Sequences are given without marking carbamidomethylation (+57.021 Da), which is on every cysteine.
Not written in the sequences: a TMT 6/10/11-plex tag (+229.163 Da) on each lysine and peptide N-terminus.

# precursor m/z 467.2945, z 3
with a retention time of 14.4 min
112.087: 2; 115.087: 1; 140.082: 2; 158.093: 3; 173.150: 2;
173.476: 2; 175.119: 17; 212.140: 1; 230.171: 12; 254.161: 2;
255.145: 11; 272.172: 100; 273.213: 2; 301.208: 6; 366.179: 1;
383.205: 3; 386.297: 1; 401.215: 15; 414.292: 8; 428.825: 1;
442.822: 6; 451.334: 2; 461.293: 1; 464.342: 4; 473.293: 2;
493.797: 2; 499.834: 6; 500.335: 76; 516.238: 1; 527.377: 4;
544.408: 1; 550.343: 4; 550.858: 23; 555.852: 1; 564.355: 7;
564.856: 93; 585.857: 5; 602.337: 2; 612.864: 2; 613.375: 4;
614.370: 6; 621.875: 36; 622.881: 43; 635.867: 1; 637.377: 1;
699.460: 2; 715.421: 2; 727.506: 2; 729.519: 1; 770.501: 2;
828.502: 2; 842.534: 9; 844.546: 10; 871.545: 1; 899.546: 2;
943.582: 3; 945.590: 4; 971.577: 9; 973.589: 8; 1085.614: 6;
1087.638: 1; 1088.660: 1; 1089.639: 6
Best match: ALLKDEPR (confident)
PTMs: only the fixed ones
Molecular formula: C57[13C]8H112N14[15N]2O17
Calculated monoisotopic mass: 1398.8600 Da
Precursor mass error: +1.2 ppm
Backbone bonds with an ion: 7 of 7
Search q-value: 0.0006
Precursor neutral mass: 1398.862 Da
Order not shown by the fragments: none
Labelled peaks: 112.087 -> imm R-NH3 | 158.093 -> y1-NH3 | 175.119 -> y1 | 230.171 -> intact tag | 254.161 -> y2-H2O | 255.145 -> y2-NH3 | 272.172 -> y2 | 273.213 -> a1 | 301.208 -> b1 | 383.205 -> y3-H2O | 386.297 -> a2 | 401.215 -> y3 | 414.292 -> b2 | 442.822 -> b4²⁺ | 461.293 -> prec-H2O³⁺ | 473.293 -> int KD | 493.797 -> y6²⁺ | 500.335 -> b5²⁺ | 516.238 -> y4 | 527.377 -> b3 | 550.343 -> y7²⁺ | 555.852 -> b6-H2O²⁺ | 564.856 -> b6²⁺ | 602.337 -> int KDE | 699.460 -> int LLKD | 715.421 -> int LKDE

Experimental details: The sample analysed here came from Chlamydomonas reinhardtii. Enzyme: trypsin. MS instrument: Orbitrap Fusion | fragmentation: HCD.